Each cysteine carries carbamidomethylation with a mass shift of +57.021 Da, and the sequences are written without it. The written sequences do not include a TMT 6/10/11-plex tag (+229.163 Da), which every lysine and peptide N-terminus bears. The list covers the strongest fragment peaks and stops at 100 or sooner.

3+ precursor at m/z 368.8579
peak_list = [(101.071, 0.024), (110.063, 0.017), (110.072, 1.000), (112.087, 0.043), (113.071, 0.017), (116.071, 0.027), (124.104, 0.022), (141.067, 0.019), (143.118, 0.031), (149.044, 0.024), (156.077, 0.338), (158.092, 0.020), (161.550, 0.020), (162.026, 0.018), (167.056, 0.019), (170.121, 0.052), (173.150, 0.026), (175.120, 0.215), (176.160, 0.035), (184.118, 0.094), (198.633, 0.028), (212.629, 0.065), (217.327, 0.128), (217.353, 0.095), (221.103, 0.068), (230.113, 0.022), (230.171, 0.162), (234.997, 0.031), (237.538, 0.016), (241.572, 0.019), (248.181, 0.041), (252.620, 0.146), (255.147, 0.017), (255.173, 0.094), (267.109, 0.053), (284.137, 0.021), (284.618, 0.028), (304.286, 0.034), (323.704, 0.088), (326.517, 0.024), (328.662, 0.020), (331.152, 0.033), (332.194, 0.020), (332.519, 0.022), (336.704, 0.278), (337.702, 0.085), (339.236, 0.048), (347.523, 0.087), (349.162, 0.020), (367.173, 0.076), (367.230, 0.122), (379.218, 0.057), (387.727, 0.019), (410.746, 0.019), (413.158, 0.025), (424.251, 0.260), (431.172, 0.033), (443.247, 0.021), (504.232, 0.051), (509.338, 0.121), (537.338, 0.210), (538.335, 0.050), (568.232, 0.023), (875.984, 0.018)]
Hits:
#1 HGIHM[Oxidation]QH: 0.99
Calculated mass: 1103.5497 Da
Precursor error: +1.9 ppm
Matched intensity: 62%
Backbone bonds with an ion: 6 of 6
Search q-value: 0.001
Protein: Low molecular weight phosphotyrosine protein phosphatase (Acp1, P41498)
Protein positions: 67-73
Taxon: Rattus norvegicus
Observed mass: 1103.552 Da
Peak annotations: imm. Q at 101.071 | imm. H at 110.072 | y1 at 156.077 | b1²⁺ at 184.118 | b2²⁺ at 212.629 | whole tag at 230.171 | y4-CH4SO²⁺ at 252.620 | y2-NH3 at 267.109 | y2 at 284.137 | y4²⁺ at 284.618 | b4²⁺ at 337.702 | a1 at 339.236 | precursor-CH4SO³⁺ at 347.523 | y3-CH4SO at 367.173 | b1 at 367.230 | y3-H2O at 413.158 | b2 at 424.251 | y3 at 431.172 | y4-CH4SO at 504.232 | a3 at 509.338 | b3 at 537.338 | y4 at 568.232

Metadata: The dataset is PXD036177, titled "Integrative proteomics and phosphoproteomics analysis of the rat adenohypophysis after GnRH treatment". The sample analysed here came from Rattus norvegicus. Experimental condition: material: adenohypophysis; multiplexed conditions: negative control and GnRH (gonadorelin) treated. The sample was digested using trypsin. Acquisition details: instrument Q Exactive HF, fragmentation HCD.